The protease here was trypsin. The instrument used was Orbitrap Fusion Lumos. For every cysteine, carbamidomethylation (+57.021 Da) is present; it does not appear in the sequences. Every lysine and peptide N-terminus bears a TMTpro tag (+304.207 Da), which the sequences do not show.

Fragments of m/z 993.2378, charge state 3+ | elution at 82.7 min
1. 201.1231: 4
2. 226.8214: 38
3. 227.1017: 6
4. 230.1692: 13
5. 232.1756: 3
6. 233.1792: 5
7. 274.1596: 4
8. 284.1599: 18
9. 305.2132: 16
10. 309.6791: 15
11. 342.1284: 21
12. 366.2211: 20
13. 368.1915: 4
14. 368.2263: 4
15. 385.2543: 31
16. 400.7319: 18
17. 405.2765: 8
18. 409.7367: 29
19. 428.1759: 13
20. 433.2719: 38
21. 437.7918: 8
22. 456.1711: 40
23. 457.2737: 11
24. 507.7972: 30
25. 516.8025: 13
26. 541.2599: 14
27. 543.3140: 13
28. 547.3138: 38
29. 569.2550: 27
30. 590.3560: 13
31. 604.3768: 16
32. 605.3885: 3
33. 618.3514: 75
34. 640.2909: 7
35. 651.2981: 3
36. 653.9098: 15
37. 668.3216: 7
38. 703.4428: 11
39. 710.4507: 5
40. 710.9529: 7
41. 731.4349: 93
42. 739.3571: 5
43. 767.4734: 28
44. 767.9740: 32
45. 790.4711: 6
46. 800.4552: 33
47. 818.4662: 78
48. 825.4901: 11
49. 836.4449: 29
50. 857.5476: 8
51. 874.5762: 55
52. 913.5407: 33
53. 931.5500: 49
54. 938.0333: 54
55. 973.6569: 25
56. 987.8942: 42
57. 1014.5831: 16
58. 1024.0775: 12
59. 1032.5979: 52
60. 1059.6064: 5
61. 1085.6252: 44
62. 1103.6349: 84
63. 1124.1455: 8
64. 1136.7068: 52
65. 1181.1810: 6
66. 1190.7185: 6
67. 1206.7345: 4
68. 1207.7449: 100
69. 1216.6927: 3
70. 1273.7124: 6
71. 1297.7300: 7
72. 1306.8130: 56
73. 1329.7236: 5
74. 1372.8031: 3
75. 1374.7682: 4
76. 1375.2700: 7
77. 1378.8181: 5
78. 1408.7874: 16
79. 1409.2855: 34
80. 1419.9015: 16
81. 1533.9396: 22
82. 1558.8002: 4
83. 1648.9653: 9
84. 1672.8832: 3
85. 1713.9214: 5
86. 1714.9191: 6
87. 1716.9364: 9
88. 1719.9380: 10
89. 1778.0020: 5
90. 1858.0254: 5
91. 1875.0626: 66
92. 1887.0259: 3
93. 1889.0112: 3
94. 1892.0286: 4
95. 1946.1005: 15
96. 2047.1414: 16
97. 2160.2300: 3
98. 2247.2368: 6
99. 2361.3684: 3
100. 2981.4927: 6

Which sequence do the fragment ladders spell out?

The precursor has m/z 993.2378 and charge 3+, which gives a neutral mass of 2976.692 Da.

y ladder as read from the C-terminus, with water plus a proton (19.018) as the base:
y(n) 385.2543: +366.2365 = a gap, left open
y(n) 874.5762: +489.3219 = tentatively G + K(+304.21), order unknown
y(n) 1136.7068: +262.1306 = tentatively V + Y, order unknown
y(n) 1207.7449: +71.0381 = A
y(n) 1306.8130: +99.0681 = V
y(n) 1419.9015: +113.0885 = L/I
y(n) 1533.9396: +114.0381 = N
y(n) 1648.9653: +115.0257 = D
y(n) 1778.0020: +129.0367 = E
y(n) 1875.0626: +97.0606 = P
y(n) 1946.1005: +71.0379 = A
y(n) 2047.1414: +101.0409 = T
y(n) 2160.2300: +113.0886 = L/I
End of the y ladder to MH+: 817.47 = a gap, left open

b-ion series, N-terminus onward, starting at 1.007 (a proton):
b1 433.2719: +432.2646 = Q with the terminal +304.21
b2 547.3138: +114.0419 = N
b3 618.3514: +71.0376 = A
b4 731.4349: +113.0835 = L/I
b5 818.4662: +87.0313 = S
b6 931.5500: +113.0838 = L/I
b7 1032.5979: +101.0479 = T
b8 1103.6349: +71.0370 = A
b10 1329.7236: +226.0887 = tentatively E + P, order unknown
b12 1558.8002: +229.0766 = tentatively D + N, order unknown

From these steps alone: QNALSLTAPEDNLVA<262.1306><489.3219><366.2365>. L stands for leucine or isoleucine, which have the same mass.

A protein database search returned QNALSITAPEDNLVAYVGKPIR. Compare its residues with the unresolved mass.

YV weighs 262.132, for the gap of 262.1306.
GK[TMTpro] weighs 489.324, for the gap of 489.3219.
PIR weighs 366.238, for the gap of 366.2365.
The whole peptide comes to 2976.689 Da, against 2976.692 measured.

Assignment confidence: 99%
Ion assignments: {"int. LS": 201.1231, "int. PE": 227.1017, "whole tag": 305.2132, "int. PED": 342.1284, "y3-NH3": 368.2263, "y3": 385.2543, "a1": 405.2765, "b1": 433.2719, "y5 2+": 437.7918, "int. PEDN": 456.1711, "b2": 547.3138, "int. PEDNL": 569.2550, "a3": 590.3560, "y8 2+": 604.3768, "b3": 618.3514, "y9 2+": 653.9098, "int. PEDNLV": 668.3216, "a4": 703.4428, "y10 2+": 710.4507, "y10 2+ 13C": 710.9529, "b4": 731.4349, "y11 2+": 767.4734, "y11 2+ 13C": 767.9740, "a5": 790.4711, "b5-H2O": 800.4552, "b5": 818.4662, "y5-NH3": 857.5476, "y5": 874.5762, "b6-H2O": 913.5407, "b6": 931.5500, "y14 2+": 938.0333, "b7-H2O": 1014.5831, "y16 2+": 1024.0775, "b7": 1032.5979, "b8-H2O": 1085.6252, "b8": 1103.6349, "y7": 1136.7068, "y8-NH3": 1190.7185, "y8": 1207.7449, "y9": 1306.8130, "b10": 1329.7236, "y10": 1419.9015, "y11": 1533.9396, "b12": 1558.8002, "y12": 1648.9653, "y13": 1778.0020, "y14-NH3": 1858.0254, "y14": 1875.0626, "y15": 1946.1005, "y16": 2047.1414, "y17": 2160.2300}